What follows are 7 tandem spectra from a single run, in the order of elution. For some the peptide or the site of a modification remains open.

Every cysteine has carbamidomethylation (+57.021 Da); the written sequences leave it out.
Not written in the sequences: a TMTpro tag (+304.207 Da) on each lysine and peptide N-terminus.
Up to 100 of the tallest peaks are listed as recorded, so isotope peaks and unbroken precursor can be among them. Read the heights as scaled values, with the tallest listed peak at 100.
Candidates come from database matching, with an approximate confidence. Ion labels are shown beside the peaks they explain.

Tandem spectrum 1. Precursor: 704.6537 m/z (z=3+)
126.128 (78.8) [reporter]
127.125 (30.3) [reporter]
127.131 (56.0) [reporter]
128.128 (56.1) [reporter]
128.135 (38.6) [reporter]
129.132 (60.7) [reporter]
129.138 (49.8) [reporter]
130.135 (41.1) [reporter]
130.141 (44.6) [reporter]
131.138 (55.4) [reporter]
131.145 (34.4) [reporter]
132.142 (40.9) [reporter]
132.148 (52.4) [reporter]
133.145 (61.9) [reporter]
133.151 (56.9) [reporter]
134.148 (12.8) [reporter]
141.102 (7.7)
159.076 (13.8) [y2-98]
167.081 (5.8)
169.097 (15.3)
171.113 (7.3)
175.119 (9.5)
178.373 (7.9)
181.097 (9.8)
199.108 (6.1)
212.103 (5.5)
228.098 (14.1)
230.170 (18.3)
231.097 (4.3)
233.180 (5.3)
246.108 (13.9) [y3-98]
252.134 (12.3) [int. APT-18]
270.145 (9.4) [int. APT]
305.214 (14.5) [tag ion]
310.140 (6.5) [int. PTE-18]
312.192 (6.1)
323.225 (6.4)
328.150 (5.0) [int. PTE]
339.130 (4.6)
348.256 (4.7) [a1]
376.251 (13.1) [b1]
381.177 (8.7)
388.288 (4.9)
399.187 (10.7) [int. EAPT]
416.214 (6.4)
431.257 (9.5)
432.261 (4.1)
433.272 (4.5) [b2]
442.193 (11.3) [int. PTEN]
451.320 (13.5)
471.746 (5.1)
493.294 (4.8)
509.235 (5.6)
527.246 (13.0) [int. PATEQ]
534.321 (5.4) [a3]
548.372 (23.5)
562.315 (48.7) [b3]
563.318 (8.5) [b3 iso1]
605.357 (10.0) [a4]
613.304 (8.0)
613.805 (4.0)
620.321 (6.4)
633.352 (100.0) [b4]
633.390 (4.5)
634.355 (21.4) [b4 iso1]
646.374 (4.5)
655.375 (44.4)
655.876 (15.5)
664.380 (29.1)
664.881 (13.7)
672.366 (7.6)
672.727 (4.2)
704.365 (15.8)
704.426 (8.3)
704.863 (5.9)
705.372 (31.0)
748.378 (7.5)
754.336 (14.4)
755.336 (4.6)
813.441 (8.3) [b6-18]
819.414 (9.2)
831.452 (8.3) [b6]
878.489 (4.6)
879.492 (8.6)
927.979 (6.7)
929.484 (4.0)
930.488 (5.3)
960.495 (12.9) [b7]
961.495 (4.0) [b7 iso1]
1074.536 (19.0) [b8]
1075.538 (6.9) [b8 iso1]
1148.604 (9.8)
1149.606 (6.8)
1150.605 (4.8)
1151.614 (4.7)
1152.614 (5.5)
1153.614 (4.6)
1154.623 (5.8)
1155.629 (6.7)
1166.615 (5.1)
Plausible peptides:
1. AGEAPTENPAPATEQSS[Phospho]A	0.75
2. AGEAPTENPAPATEQS[Phospho]SA	0.20

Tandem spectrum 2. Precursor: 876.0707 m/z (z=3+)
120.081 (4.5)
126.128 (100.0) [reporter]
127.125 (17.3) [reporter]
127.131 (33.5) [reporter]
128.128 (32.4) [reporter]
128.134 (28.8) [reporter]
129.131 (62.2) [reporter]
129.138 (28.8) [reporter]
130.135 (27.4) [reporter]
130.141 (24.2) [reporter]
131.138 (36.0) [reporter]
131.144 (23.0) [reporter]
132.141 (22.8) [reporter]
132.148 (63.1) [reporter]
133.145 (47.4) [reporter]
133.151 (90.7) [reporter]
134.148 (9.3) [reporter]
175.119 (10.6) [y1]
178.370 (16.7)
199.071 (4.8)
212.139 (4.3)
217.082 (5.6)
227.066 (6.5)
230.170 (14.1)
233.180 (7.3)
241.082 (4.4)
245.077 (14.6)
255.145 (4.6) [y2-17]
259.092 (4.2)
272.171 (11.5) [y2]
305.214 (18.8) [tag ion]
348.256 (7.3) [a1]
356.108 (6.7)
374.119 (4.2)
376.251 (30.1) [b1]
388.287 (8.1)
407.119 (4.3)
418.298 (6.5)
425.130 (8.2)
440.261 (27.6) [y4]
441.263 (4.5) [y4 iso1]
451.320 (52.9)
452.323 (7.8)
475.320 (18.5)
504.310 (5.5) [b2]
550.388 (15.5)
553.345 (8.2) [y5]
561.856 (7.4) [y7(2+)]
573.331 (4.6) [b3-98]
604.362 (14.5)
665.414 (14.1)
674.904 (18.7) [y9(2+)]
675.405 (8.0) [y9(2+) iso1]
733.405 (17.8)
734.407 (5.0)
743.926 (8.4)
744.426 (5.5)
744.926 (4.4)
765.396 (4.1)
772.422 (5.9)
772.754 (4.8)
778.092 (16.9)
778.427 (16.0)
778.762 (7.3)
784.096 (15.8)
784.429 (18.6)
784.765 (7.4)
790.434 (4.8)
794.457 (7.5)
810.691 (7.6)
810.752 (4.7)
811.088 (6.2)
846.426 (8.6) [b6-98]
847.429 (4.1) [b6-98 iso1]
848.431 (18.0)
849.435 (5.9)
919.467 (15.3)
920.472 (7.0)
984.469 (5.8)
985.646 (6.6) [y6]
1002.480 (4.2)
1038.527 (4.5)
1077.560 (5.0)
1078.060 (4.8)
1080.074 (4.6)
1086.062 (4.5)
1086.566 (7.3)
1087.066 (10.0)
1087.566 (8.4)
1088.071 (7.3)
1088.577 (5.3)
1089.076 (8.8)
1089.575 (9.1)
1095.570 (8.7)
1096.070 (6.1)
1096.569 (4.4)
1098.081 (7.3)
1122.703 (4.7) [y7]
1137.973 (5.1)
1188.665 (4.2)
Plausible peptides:
1. AQS[Phospho]GTDS[Phospho]S[Phospho]PEHKIPAPR	0.65
2. AQS[Phospho]GT[Phospho]DSS[Phospho]PEHKIPAPR	0.20
3. AQSGT[Phospho]DS[Phospho]S[Phospho]PEHKIPAPR	0.10

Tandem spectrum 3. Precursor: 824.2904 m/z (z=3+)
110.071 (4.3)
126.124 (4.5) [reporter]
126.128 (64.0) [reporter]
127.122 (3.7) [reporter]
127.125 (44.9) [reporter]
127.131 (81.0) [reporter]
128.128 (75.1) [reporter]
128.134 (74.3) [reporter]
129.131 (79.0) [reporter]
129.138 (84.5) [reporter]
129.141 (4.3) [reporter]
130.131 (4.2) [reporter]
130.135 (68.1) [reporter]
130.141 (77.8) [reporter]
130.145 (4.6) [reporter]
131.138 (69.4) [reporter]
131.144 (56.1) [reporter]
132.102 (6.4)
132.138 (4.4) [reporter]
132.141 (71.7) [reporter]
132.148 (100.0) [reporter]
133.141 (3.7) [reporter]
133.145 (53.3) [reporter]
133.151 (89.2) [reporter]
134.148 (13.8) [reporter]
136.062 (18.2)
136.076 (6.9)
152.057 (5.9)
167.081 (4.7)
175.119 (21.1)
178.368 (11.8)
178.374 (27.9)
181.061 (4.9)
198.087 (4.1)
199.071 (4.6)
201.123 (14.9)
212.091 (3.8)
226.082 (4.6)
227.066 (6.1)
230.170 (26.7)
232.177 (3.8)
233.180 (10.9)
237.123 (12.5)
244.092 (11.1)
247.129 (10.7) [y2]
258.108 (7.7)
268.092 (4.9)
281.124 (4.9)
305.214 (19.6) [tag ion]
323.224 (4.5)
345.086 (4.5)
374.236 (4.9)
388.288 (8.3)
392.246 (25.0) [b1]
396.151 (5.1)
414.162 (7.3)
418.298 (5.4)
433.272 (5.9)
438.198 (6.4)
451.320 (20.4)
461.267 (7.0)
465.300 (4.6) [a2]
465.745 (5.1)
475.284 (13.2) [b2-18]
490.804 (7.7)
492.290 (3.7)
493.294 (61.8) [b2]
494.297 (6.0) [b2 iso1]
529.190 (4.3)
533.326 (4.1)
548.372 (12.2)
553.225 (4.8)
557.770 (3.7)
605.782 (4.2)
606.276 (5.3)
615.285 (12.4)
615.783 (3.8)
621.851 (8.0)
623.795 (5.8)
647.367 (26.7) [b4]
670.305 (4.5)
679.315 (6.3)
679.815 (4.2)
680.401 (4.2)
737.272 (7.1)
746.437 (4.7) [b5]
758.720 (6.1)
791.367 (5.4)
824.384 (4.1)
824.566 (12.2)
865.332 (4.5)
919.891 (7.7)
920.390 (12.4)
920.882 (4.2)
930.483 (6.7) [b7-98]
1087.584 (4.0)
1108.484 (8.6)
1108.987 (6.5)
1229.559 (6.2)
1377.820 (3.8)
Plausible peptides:
1. STPGVS[Phospho]DDS[Phospho]DQCDS[Phospho]TQDI	0.50
2. STPGVS[Phospho]DDS[Phospho]DQCDST[Phospho]QDI	0.20
3. STPGVS[Phospho]DDSDQCDS[Phospho]T[Phospho]QDI	0.15

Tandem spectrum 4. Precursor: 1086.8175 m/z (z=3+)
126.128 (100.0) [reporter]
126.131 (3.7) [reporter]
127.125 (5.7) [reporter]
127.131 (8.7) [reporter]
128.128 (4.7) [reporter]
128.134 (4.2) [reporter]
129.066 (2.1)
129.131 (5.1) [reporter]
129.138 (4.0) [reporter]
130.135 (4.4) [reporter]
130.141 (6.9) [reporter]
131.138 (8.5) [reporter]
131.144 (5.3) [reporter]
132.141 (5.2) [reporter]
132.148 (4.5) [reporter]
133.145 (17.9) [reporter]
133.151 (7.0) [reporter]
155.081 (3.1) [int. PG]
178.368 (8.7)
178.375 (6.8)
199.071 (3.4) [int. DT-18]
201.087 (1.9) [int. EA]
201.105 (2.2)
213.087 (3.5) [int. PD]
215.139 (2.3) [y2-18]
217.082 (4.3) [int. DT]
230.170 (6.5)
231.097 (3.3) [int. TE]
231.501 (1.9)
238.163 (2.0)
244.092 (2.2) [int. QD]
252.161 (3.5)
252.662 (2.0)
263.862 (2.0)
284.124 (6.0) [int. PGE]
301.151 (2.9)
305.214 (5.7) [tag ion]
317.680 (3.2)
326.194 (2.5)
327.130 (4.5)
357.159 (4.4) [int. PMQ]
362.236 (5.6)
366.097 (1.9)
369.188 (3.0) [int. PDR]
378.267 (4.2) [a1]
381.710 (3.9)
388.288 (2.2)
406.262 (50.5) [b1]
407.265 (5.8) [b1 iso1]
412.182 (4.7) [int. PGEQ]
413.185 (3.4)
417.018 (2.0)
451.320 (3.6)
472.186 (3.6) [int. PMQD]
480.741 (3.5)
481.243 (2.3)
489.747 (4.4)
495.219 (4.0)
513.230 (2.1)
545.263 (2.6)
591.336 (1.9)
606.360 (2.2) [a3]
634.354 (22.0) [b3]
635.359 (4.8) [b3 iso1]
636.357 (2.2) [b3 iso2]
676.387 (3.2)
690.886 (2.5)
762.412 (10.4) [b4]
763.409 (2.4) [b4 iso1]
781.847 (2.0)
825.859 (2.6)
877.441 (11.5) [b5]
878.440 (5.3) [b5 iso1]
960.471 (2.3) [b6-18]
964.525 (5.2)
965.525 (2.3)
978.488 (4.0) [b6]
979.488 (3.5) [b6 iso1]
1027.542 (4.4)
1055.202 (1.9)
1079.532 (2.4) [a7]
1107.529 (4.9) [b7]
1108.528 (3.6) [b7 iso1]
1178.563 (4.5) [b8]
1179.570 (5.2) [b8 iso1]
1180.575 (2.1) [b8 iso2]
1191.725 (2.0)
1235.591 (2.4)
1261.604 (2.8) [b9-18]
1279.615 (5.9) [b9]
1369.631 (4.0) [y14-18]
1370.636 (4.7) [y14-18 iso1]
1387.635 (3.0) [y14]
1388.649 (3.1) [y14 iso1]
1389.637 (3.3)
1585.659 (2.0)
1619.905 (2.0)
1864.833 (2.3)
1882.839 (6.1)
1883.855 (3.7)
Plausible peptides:
1. TPMQDTEATPGEQT[Phospho]PDRPQSGSGGSELT	0.55
2. TPMQDTEATPGEQTPDRPQSGSGGS[Phospho]ELT	0.10
3. TPMQDTEAT[Phospho]PGEQTPDRPQSGSGGSELT	0.10
4. TPMQDTEATPGEQTPDRPQS[Phospho]GSGGSELT	0.10

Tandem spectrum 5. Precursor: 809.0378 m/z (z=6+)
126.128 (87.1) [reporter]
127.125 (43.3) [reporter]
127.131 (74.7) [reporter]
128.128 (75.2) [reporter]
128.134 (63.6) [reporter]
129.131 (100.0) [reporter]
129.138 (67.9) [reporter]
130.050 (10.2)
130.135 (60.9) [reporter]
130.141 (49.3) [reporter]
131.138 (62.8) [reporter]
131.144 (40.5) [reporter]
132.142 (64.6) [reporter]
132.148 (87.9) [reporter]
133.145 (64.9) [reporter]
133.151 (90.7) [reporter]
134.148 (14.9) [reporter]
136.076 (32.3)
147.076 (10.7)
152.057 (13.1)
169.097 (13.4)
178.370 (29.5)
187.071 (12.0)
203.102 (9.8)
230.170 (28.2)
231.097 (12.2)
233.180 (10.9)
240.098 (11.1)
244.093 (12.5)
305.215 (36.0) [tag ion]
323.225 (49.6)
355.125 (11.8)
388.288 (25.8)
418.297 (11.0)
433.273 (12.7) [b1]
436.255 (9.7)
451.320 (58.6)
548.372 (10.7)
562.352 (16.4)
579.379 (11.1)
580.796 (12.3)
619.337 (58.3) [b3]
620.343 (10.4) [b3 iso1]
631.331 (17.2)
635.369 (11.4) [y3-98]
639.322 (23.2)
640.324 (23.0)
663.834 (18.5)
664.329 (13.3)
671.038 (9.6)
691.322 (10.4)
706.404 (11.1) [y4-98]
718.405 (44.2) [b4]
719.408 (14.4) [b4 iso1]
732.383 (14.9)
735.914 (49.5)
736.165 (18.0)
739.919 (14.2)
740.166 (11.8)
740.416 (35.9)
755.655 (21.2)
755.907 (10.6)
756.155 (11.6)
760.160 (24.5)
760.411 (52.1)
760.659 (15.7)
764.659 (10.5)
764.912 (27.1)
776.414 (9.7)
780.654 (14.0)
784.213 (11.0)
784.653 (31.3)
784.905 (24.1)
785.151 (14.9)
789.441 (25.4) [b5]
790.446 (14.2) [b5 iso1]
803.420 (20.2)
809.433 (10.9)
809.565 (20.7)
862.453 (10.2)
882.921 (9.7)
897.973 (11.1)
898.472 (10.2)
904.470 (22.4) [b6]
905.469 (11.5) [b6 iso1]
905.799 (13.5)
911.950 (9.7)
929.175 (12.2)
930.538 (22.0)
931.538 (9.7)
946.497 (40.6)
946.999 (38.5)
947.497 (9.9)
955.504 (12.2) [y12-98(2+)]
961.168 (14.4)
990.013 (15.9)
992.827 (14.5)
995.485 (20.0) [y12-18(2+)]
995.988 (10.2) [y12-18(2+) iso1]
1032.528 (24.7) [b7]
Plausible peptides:
1. QADVADQQTTELPAENGETENQS[Phospho]PASEEEKEAKS[Phospho]D picked at isotope +1	0.35
2. QADVADQQTTELPAENGETENQSPAS[Phospho]EEEKEAKS[Phospho]D picked at isotope +1	0.20
3. QADVADQQTT[Phospho]ELPAENGETENQSPASEEEKEAKS[Phospho]D picked at isotope +1	0.15
4. QADVADQQT[Phospho]TELPAENGETENQSPASEEEKEAKS[Phospho]D picked at isotope +1	0.10

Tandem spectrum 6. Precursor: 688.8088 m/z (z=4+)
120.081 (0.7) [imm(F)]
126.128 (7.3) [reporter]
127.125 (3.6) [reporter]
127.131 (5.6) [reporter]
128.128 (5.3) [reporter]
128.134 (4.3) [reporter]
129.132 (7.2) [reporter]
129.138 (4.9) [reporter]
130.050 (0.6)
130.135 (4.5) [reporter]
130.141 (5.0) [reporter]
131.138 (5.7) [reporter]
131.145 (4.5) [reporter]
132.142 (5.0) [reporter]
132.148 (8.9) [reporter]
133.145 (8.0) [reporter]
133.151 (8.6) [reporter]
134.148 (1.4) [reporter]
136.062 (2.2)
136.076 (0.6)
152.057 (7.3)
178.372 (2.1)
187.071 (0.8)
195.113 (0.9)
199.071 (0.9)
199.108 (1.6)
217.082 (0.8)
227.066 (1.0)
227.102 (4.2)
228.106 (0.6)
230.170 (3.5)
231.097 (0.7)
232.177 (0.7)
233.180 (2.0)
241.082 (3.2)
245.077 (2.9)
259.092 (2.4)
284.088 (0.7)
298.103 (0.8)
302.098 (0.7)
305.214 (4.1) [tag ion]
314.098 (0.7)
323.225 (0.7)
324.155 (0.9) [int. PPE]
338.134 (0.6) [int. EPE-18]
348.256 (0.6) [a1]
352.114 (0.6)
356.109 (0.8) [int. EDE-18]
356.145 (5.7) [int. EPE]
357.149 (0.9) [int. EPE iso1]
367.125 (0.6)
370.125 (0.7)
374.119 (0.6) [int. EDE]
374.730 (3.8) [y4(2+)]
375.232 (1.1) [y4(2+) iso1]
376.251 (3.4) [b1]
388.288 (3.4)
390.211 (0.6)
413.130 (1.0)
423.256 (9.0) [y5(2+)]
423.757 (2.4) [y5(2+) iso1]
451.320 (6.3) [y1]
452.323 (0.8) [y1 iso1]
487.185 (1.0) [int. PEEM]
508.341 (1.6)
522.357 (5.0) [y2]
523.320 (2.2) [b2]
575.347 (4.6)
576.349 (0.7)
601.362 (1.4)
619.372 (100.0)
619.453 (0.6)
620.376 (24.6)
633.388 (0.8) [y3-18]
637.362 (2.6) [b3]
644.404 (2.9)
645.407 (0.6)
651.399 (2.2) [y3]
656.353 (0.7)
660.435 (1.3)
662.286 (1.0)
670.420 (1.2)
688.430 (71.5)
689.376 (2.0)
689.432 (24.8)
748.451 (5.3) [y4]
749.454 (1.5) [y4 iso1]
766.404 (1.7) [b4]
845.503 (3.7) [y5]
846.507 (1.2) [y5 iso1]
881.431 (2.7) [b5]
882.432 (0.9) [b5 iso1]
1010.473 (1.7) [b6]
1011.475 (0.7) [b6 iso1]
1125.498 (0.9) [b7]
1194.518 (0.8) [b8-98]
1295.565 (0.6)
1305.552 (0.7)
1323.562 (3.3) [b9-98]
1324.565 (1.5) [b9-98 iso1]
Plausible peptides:
1. AFNEDEDS[Phospho]EPEEMPPEAK	0.99
Error: -2.1 ppm

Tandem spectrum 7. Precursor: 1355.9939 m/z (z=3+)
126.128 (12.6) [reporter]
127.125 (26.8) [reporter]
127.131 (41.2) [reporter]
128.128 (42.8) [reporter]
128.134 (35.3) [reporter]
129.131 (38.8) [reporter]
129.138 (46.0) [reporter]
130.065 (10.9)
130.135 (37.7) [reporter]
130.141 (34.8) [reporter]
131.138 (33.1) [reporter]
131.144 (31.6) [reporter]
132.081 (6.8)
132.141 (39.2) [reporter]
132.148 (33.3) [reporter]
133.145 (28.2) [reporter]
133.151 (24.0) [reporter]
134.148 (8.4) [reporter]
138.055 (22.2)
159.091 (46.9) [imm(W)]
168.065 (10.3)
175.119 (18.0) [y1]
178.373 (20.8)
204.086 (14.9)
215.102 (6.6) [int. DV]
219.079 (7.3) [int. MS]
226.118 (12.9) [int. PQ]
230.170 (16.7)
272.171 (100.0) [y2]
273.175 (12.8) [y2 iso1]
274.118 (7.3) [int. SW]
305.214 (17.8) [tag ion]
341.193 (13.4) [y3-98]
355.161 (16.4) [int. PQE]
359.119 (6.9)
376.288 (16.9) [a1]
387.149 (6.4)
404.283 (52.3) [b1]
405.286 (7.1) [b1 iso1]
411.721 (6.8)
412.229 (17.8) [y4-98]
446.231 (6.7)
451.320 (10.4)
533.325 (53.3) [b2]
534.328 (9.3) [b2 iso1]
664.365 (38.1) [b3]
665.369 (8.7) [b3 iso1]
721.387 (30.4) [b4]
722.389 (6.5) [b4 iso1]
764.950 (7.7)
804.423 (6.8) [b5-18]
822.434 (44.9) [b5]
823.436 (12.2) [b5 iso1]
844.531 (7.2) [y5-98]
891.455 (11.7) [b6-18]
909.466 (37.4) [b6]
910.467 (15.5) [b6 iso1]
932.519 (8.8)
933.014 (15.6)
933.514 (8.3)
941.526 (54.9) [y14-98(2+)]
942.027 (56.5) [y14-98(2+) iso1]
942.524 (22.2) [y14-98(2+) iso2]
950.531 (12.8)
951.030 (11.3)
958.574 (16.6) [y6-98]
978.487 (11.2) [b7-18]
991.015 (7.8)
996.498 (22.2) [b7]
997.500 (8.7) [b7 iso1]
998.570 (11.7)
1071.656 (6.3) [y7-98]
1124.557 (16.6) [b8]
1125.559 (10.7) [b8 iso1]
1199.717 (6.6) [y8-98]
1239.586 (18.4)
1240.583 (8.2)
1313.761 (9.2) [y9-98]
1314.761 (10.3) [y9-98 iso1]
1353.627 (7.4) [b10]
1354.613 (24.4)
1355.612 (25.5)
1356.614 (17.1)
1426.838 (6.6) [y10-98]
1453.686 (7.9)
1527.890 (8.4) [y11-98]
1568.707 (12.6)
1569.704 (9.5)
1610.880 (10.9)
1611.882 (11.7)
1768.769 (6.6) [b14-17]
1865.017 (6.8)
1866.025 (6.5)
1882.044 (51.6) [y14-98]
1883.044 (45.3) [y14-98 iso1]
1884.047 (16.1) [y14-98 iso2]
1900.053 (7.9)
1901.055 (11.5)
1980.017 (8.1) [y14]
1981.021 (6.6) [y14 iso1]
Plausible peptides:
1. VEMGTSSQNDVDMSWIPQETLNQINKAS[Phospho]PR picked at isotope +2	0.99

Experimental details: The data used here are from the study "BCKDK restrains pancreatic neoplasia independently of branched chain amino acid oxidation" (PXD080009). The specimen is from Mus musculus. Mouse pancreas tissue from a KRAS G12D PanIN model was analysed to study the role of BCKDK and BCKDH complex loss in pancreatic neoplasia. Phosphopeptides were enriched and quantified with TMT 16-plex labelling. Pancreas ground under liquid nitrogen, lysed with SDC, S-trap tryptic digestion, TMTpro 16-plex labelling, Fe-NTA phosphopeptide enrichment, nanoLC Orbitrap Fusion Lumos with FAIMS, DDA hrMS2. Sample details: material: pancreas tissue; extract: phosphopeptide enrichment (Fe-NTA). The sample was digested using trypsin. MS2 spectra: HCD, acquired on Orbitrap Fusion Lumos.